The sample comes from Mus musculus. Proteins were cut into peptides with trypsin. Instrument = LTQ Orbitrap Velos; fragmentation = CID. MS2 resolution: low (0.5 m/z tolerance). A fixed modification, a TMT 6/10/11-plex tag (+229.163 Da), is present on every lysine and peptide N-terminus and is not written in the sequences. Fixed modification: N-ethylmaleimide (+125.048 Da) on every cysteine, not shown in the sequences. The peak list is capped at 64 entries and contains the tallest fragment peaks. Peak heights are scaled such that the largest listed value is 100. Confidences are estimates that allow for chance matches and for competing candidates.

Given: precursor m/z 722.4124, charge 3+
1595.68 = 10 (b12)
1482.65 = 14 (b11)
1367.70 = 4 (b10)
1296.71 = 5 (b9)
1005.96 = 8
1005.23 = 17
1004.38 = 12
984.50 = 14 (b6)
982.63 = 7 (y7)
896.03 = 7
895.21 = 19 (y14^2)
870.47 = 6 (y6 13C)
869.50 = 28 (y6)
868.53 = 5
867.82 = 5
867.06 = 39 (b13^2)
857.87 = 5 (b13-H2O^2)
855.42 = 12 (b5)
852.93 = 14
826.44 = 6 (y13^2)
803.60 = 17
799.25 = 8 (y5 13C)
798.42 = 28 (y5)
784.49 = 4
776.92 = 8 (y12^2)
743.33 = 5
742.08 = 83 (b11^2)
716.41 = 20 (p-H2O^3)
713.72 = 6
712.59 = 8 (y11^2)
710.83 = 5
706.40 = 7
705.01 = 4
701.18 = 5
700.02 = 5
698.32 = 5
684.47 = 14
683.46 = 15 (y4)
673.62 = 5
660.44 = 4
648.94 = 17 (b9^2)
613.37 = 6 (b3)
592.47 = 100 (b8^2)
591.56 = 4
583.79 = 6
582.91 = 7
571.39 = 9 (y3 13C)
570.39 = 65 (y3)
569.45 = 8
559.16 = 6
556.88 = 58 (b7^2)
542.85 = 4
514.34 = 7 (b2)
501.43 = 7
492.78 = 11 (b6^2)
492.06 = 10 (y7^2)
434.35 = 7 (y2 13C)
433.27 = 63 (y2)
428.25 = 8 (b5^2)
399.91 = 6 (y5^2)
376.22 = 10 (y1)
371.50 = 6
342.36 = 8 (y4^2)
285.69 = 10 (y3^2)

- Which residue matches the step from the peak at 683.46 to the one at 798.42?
  The peaks are 114.96 apart, matching aspartate (D) with residue mass 115.03.

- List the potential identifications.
  FHVELEQALADLHGK (prob. 0.99)

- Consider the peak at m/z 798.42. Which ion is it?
  m/z 798.42: y5, the last 5 residues (DLHGK), charge 1+.

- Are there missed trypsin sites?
  None.

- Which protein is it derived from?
  5-aminolevulinate synthase, non-specific, mitochondrial (Alas1, Q8VC19), residues 291 to 305.